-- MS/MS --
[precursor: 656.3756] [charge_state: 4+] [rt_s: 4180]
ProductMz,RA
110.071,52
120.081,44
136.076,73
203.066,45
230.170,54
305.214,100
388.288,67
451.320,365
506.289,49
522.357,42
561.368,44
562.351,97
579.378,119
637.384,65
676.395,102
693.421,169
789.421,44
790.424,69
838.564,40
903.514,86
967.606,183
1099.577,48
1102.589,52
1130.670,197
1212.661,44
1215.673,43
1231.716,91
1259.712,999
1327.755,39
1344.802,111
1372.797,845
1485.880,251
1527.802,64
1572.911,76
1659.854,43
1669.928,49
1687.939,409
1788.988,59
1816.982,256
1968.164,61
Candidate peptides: {"[TMTpro]-TK[TMTpro]EYELLSDELNQK[TMTpro]": 0.99}
PTMs: a TMTpro tag on the N-terminus, a TMTpro tag on K2 and a TMTpro tag on K14
Precursor error: -0.0 ppm
Protein's organism: Rattus norvegicus
Observed mass: 2621.473 Da
Explained peaks: 136.08 -> imm Y, 203.07 -> int(SD), 305.21 -> tag ion, 451.32 -> y1, 561.37 -> y2-H2O, 562.35 -> y2-NH3, 579.38 -> y2, 676.40 -> y3-NH3, 693.42 -> y3, 838.56 -> b2, 967.61 -> b3, 1130.67 -> b4, 1231.72 -> a5, 1259.71 -> b5, 1344.80 -> a6, 1372.80 -> b6, 1485.88 -> b7, 1572.91 -> b8, 1669.93 -> b9-H2O, 1687.94 -> b9, 1788.99 -> a10, 1816.98 -> b10

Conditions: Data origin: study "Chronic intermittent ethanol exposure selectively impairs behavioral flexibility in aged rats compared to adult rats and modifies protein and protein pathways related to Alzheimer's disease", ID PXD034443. The sample material stems from Rattus norvegicus. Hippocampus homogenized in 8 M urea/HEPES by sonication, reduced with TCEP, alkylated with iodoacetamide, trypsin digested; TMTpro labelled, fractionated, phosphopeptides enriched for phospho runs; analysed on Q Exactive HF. Sample details: material: hippocampus; time: aged (70 weeks old at start); tmt mix: ethanol gavage and water gavage rats; fraction: 24. Protein digestion was performed with trypsin. Data were collected on Q Exactive HF.